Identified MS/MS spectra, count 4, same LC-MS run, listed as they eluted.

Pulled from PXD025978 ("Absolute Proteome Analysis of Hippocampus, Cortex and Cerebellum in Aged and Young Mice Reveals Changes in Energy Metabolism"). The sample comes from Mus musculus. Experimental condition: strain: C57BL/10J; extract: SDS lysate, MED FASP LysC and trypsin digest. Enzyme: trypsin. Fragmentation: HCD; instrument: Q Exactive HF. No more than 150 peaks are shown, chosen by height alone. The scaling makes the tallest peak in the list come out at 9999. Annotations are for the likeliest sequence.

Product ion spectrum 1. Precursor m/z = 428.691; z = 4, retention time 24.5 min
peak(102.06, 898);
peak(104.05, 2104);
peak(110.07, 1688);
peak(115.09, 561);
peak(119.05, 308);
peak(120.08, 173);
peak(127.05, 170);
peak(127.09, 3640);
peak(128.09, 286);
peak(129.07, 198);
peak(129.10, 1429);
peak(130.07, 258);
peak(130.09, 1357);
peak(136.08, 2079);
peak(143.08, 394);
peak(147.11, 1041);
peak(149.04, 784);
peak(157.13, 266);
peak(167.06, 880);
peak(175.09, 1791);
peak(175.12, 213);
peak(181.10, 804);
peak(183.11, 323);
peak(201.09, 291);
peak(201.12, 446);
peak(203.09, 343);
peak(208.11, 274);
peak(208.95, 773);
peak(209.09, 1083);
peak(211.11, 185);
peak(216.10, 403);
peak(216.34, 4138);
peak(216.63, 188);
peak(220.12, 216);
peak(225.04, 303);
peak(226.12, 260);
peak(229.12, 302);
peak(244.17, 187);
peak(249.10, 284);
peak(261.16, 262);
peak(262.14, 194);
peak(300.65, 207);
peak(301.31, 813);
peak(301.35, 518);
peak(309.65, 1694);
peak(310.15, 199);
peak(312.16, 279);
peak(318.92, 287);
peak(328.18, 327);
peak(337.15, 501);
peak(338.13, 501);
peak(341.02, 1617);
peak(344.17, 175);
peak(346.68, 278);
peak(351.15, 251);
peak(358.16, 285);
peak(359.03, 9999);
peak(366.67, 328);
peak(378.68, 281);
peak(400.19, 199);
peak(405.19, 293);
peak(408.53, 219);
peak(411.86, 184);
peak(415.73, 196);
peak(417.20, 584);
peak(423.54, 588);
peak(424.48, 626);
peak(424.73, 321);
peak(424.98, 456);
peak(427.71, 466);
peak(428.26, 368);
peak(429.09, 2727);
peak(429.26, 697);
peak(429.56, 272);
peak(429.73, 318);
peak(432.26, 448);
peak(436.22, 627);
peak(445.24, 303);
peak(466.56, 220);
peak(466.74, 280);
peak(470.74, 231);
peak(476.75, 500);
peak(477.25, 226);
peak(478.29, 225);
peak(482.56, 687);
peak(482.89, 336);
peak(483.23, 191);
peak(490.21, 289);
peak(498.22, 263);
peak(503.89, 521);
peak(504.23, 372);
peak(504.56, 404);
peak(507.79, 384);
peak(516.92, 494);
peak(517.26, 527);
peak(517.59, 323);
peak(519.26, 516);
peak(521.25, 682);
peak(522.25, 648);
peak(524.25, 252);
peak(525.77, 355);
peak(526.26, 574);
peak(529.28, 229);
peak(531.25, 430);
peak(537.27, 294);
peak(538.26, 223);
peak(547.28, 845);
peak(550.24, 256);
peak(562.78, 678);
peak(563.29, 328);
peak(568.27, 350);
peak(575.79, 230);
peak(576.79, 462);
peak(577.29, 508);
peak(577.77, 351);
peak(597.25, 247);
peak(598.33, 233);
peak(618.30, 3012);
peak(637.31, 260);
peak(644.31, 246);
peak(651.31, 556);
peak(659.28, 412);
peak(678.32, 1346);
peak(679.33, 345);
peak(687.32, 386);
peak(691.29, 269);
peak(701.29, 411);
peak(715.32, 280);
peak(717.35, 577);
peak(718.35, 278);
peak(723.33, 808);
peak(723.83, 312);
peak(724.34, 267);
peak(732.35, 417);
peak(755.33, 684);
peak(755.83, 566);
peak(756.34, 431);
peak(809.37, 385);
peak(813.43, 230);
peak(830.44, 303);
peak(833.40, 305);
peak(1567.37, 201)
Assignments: 147.11 y1 +K; 432.26 y3 +RE; 216.63 y3^2; 547.28 y4 +D; 678.32 y5 +M; 809.37 y6 +M; 405.19 y6^2; 755.33 y12^2; 503.89 y12^3; 203.09 b2 +AM; 129.10 y1-18; 130.09 y1-17; 130.07 y2-17^2; 529.28 y4-18; 175.09 a2; 102.06 immonium E; 104.05 immonium M; 504.23 y12^3 iso1; 504.56 y12^3 iso2; 679.33 y5 iso1; 755.83 y12^2 iso1; 756.34 y12^2 iso2
Possible identities:
- AMGNRPM(ox)EMMDREK	very likely
- AMGNRPMEM(ox)MDREK	long shot
The fragments leave the site open.
Calculated monoisotopic mass: 1710.7310 Da; Neutral mass: 1710.735 Da; Residues the ladder does not order: A1-M2, G3-E8, R12-E13
Probable second peptide in the scan: QPEVTNPCDRK (3+), giving 226.12 b2; 521.25 y4; 618.30 y5; 732.35 y6; 833.40 y7

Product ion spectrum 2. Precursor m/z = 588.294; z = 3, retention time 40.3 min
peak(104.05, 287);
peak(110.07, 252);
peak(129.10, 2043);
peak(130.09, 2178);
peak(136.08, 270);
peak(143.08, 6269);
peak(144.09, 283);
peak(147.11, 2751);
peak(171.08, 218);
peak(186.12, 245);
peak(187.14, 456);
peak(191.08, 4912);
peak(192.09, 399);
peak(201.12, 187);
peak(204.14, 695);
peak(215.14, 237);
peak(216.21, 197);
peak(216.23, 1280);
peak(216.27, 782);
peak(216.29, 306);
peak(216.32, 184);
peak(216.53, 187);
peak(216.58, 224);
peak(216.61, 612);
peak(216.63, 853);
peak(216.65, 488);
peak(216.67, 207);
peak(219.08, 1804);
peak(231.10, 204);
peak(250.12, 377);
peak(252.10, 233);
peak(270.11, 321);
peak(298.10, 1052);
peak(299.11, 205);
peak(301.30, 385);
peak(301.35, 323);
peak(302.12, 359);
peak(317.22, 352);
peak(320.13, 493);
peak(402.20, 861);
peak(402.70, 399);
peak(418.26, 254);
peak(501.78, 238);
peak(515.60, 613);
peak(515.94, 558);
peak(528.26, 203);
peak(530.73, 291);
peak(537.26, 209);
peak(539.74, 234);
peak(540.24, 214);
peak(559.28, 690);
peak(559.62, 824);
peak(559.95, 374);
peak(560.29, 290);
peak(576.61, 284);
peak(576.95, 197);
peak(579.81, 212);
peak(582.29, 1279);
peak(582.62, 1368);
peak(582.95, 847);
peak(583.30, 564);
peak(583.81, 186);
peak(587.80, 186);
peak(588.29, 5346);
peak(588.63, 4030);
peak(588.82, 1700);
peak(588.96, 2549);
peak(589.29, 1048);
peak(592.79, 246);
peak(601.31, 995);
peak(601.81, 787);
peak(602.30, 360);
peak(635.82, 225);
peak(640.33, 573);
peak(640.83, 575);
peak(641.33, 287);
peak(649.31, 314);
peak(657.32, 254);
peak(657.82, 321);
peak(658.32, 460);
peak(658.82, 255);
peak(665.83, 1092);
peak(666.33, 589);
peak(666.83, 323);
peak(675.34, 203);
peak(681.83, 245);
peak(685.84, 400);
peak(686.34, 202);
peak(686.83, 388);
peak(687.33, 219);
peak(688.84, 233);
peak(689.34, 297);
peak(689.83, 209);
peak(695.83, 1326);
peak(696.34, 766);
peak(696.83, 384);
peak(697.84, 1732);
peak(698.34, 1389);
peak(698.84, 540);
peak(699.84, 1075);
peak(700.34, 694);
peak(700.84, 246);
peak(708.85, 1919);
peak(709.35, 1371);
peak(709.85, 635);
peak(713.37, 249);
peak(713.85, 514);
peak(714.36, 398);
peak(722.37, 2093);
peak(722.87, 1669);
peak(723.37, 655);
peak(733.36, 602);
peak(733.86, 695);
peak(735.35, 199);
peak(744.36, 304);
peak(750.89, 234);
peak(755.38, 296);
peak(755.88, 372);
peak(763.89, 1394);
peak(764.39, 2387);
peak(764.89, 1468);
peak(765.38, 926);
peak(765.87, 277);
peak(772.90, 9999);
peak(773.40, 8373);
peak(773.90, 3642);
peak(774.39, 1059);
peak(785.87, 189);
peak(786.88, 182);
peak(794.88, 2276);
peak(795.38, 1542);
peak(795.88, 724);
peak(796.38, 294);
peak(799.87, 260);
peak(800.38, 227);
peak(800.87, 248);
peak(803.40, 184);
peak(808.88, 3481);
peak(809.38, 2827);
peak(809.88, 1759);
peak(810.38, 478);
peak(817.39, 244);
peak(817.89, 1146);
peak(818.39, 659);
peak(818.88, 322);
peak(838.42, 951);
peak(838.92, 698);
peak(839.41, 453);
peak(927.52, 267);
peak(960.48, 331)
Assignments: 147.11 y1 +K; 402.20 y8^2; 601.31 y11^2 +IRE; 665.83 y12^2 +E; 722.37 y13^2 +L; 772.90 y14^2 +T; 515.60 y14^3; 838.42 y15^2 +M; 559.28 y15^3; 219.08 b2 +SM; 320.13 b3 +T; 675.34 b6 +LEI; 960.48 b8 +RE; 695.83 b13^2; 744.36 b14^2 +P; 808.88 b15^2 +E; 129.10 y1-18; 130.09 y1-17; 713.37 y13-18^2; 763.89 y14-18^2; 764.39 y14-17^2; 302.12 b3-18; 657.32 b6-18; 658.32 b12-18^2; 686.83 b13-18^2; 735.35 b14-18^2; 799.87 b15-18^2; 191.08 a2; 582.29 prec-18^3; 588.29 prec^3; 187.14 int(TL-28); 215.14 int(TL); 104.05 immonium M; 192.09 a2 iso1; 402.70 y8^2 iso1; 515.94 y14^3 iso1; 559.62 y15^3 iso1; 582.62 prec-18^3 iso1; 582.95 prec-18^3 iso2; 588.63 prec^3 iso1; 588.96 prec^3 iso2; 589.29 prec^3 iso3; 601.81 y11^2 iso1; 602.30 y11^2 iso2; 658.82 b12-18^2 iso1; 666.33 y12^2 iso1; 666.83 y12^2 iso2; 687.33 b13-18^2 iso1; 696.34 b13^2 iso1; 722.87 y13^2 iso1; 723.37 y13^2 iso2; 764.89 y14-17^2 iso1; 773.40 y14^2 iso1; 773.90 y14^2 iso2; 800.38 b15-18^2 iso1; 800.87 b15-18^2 iso2; 809.38 b15^2 iso1; 809.88 b15^2 iso2; 810.38 b15^2 iso3; 838.92 y15^2 iso1
Possible identities:
- SMTLEIREGRGCGPEK	very likely
Calculated monoisotopic mass: 1761.8502 Da; Neutral mass: 1761.860 Da; Residues the ladder does not order: R7-E8, G9-G13

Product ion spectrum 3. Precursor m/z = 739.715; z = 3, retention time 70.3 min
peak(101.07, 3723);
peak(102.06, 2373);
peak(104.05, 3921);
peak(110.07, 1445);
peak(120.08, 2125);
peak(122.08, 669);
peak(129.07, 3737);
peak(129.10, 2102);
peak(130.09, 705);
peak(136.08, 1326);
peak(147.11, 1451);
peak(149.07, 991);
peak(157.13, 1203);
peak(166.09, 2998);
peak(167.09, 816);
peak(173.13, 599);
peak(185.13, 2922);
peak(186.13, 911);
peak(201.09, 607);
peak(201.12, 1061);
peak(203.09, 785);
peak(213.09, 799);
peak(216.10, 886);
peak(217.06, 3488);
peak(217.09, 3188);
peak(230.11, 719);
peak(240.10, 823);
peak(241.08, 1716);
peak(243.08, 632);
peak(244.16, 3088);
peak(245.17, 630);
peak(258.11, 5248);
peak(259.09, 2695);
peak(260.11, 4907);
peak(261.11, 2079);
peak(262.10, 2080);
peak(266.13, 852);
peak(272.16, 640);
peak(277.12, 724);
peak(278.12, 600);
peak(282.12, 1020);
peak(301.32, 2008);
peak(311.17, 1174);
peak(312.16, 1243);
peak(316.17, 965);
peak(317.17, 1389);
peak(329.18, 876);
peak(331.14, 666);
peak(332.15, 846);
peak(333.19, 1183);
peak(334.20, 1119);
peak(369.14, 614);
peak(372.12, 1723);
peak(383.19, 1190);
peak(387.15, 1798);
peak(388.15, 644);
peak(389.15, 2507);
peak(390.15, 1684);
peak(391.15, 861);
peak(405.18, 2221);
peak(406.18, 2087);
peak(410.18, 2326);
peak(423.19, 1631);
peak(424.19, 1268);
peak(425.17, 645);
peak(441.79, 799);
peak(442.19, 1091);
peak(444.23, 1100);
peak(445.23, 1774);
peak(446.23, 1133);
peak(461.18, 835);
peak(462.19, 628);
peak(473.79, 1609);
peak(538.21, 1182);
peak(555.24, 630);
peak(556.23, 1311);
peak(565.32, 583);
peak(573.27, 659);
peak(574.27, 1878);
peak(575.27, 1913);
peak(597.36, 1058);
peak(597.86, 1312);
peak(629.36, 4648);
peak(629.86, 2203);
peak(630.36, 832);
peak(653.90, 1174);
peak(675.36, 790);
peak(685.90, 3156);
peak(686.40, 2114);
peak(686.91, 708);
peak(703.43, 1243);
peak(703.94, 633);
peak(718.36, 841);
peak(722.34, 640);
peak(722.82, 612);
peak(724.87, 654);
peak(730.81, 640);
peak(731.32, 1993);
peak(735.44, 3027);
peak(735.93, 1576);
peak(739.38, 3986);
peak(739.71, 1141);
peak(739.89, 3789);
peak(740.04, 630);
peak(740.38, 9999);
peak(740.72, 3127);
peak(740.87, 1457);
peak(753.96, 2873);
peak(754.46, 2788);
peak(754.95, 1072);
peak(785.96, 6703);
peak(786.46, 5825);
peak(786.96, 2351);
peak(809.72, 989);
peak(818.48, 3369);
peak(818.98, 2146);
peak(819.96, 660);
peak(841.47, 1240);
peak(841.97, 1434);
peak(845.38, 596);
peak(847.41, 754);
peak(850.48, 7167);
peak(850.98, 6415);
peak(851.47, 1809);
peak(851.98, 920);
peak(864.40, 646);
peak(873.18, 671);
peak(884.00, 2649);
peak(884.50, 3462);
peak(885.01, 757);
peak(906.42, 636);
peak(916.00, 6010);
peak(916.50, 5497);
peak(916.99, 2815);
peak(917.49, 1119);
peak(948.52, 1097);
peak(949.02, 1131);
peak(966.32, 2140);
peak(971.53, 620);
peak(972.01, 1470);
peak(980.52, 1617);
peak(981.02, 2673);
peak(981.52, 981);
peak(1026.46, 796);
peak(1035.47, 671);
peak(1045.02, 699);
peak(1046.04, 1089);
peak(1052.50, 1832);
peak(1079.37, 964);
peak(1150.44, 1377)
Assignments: 147.11 y1 +K; 473.79 y8^2; 629.36 y11^2 +PVD; 685.90 y12^2 +I; 735.44 y13^2 +V; 785.96 y14^2 +T; 850.48 y15^2 +E; 916.00 y16^2 +M; 980.52 y17^2 +E; 129.07 b2 +GA; 258.11 b3 +E; 387.15 b4 +E; 129.10 y1-18; 130.09 y1-17; 441.79 y8-64^2; 597.36 y11-64^2; 653.90 y12-64^2; 703.43 y13-64^2; 753.96 y14-64^2; 818.48 y15-64^2; 841.47 y15-18^2; 841.97 y15-17^2; 884.00 y16-64^2; 948.52 y17-64^2; 971.53 y17-18^2; 972.01 y17-17^2; 240.10 b3-18; 369.14 b4-18; 101.07 a2; 230.11 a3; 312.16 int(PVD); 102.06 immonium E; 104.05 immonium M; 388.15 b4 iso1; 597.86 y11-64^2 iso1; 629.86 y11^2 iso1; 630.36 y11^2 iso2; 686.40 y12^2 iso1; 686.91 y12^2 iso2; 703.94 y13-64^2 iso1; 735.93 y13^2 iso1; 754.46 y14-64^2 iso1; 754.95 y14-64^2 iso2; 786.46 y14^2 iso1; 786.96 y14^2 iso2; 818.98 y15-64^2 iso1; 850.98 y15^2 iso1; 884.50 y16-64^2 iso1; 916.50 y16^2 iso1; 949.02 y17-64^2 iso1; 981.02 y17^2 iso1; 981.52 y17^2 iso2
Possible identities:
- GAEEMETVIPVDVM(ox)RRAGIK	near certain
Calculated monoisotopic mass: 2216.1293 Da; Neutral mass: 2216.123 Da; Residues the ladder does not order: G1-A2, P10-D12, V13-I19

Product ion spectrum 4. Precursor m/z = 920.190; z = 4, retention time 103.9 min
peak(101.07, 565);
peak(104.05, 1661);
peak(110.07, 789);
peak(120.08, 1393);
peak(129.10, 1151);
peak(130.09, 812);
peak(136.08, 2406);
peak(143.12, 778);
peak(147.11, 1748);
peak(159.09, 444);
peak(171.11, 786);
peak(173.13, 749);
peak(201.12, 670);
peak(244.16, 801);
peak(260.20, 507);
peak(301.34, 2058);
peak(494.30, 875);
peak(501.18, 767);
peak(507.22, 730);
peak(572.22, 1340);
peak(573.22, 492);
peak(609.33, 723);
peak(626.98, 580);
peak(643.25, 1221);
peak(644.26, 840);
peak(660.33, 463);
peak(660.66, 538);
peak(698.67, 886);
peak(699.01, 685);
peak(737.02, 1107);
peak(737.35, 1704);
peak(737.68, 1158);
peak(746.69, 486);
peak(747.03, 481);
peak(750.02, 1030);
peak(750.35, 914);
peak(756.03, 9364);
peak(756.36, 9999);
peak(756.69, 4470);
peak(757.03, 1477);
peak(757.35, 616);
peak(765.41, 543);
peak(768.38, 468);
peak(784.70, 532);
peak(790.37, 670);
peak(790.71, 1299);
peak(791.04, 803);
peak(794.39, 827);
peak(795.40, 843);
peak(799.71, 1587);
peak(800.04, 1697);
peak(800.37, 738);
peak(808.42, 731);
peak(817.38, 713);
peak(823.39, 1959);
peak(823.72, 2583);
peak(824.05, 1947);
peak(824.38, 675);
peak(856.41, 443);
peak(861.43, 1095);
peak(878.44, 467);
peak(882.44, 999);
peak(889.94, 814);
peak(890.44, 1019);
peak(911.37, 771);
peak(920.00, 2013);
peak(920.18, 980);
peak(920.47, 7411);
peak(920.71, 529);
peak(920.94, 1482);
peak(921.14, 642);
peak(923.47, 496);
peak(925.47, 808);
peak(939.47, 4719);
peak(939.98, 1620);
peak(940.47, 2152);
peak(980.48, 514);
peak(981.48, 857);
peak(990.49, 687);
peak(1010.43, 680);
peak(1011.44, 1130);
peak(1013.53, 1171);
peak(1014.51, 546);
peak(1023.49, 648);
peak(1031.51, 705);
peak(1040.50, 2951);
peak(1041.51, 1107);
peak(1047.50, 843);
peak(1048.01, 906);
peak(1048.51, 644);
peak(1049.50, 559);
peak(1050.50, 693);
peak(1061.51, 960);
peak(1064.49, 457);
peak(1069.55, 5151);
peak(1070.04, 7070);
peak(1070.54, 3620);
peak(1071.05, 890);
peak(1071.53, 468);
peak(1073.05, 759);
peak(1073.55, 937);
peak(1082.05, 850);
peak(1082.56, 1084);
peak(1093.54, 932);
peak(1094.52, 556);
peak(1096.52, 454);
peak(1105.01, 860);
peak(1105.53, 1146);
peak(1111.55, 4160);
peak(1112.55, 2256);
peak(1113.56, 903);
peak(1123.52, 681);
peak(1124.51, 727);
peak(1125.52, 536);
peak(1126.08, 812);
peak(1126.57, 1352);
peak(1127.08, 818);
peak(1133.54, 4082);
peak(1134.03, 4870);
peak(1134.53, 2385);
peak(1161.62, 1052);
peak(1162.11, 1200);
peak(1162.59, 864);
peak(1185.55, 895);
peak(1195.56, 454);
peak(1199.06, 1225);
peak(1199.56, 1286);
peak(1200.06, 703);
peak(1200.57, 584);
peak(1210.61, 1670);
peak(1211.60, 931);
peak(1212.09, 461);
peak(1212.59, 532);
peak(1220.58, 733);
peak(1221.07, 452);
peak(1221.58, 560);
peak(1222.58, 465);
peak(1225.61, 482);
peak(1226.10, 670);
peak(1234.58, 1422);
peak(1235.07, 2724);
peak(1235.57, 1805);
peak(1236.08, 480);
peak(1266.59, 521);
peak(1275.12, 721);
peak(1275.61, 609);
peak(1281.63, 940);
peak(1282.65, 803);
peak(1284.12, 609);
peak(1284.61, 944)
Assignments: 147.11 y1 +K; 260.20 y2 +L; 494.30 y4 +SF; 609.33 y5 +D; 795.40 y6 +W; 882.44 y7 +S; 939.47 y8 +G; 1040.50 y9 +T; 1111.55 y10 +A; 1210.61 y11 +V; 1281.63 y12 +A; 1093.54 y32^3; 660.33 b13^2; 861.43 b17^2; 889.94 b18^2 +G; 1047.50 b21^2 +VTD; 698.67 b21^3; 1105.01 b22^2 +D; 737.02 b22^3; 1133.54 b23^2 +G; 756.03 b23^3; 1199.06 b24^2 +M; 799.71 b24^3; 1234.58 b25^2 +A; 823.39 b25^3; 1284.12 b26^2 +V; 856.41 b26^3; 129.10 y1-18; 130.09 y1-17; 1023.49 y9-17; 1094.52 y10-17; 1031.51 b11-18; 981.48 b20-17^2; 1096.52 b22-17^2; 1124.51 b23-18^2; 1275.12 b26-18^2; 143.12 int(LG-28); 171.11 int(LG); 173.13 int(VT-28); 201.12 int(VT); 104.05 immonium M; 110.07 immonium H; 120.08 immonium F; 159.09 immonium W; 699.01 b21^3 iso1; 737.35 b22^3 iso1; 737.68 b22^3 iso2; 756.36 b23^3 iso1; 756.69 b23^3 iso2; 757.03 b23^3 iso3; 800.04 b24^3 iso1; 823.72 b25^3 iso1; 824.05 b25^3 iso2; 890.44 b18^2 iso1; 940.47 y8 iso1; 1041.51 y9 iso1; 1048.01 b21^2 iso1; 1048.51 b21^2 iso2; 1105.53 b22^2 iso1; 1112.55 y10 iso1; 1113.56 y10 iso2; 1199.56 b24^2 iso1; 1200.06 b24^2 iso2; 1200.57 b24^2 iso3; 1211.60 y11 iso1; 1235.07 b25^2 iso1; 1235.57 b25^2 iso2; 1236.08 b25^2 iso3; 1275.61 b26-18^2 iso1; 1282.65 y12 iso1; 1284.61 b26^2 iso1
Possible identities:
- GDRAGVLAGHDNRVSCLGVTDDGMAVATGSWDSFLK	near certain
Calculated monoisotopic mass: 3676.7362 Da; Neutral mass: 3676.731 Da; Residues the ladder does not order: G1-A4, G5-R13, V14-L17, V19-D21, S33-F34